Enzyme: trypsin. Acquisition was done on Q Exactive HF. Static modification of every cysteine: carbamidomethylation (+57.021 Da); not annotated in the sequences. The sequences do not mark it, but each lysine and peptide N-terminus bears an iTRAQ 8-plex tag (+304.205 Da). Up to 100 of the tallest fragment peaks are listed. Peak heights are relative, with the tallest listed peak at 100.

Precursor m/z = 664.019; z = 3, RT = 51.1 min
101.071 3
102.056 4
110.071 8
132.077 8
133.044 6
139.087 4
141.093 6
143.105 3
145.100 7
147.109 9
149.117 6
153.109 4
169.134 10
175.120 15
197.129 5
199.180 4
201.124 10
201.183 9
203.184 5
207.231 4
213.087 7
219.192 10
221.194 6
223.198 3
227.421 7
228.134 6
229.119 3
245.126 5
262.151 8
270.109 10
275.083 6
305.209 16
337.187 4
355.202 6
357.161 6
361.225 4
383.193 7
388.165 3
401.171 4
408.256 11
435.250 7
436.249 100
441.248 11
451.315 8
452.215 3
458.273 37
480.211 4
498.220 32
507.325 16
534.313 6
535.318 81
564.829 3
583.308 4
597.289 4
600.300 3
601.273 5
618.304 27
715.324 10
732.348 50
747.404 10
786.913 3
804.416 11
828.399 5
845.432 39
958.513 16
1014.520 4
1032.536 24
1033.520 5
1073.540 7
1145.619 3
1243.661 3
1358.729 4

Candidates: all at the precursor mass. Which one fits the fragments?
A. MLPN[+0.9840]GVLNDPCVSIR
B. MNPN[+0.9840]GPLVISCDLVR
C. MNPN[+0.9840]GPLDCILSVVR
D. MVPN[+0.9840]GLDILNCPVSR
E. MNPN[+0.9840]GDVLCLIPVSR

D; MVPN[+0.9840]GLDILNCPVSR. For the b and y ions, the match counts are 3 for A, 2 for B, 2 for C, 16 for D and 5 for E.

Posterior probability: 98%
Fragment matches: 133.044 is imm(C(cam)), 169.134 is internal VP-CO, 175.120 is y1, 197.129 is internal VP, 201.124 is internal LD-CO, 213.087 is internal PN[+0.9840], 228.134 is internal LN, 229.119 is internal LD, 245.126 is y2-NH3, 262.151 is y2, 270.109 is internal PN[+0.9840]G, 275.083 is internal NC, 357.161 is internal CPV, 361.225 is y3, 383.193 is internal PN[+0.9840]GL, 388.165 is internal LNC, 401.171 is internal N[+0.9840]GLD, 408.256 is a1, 436.249 is b1, 441.248 is y4-NH3, 458.273 is y4, 498.220 is internal PN[+0.9840]GLD, 507.325 is a2, 535.318 is b2, 600.300 is y5-H2O, 601.273 is y5-NH3, 618.304 is y5, 715.324 is y6-NH3, 732.348 is y6, 747.404 is b4, 804.416 is b5, 828.399 is y7-NH3, 845.432 is y7, 958.513 is y8, 1014.520 is b7-H2O, 1032.536 is b7, 1073.540 is y9, 1145.619 is b8, 1243.661 is y11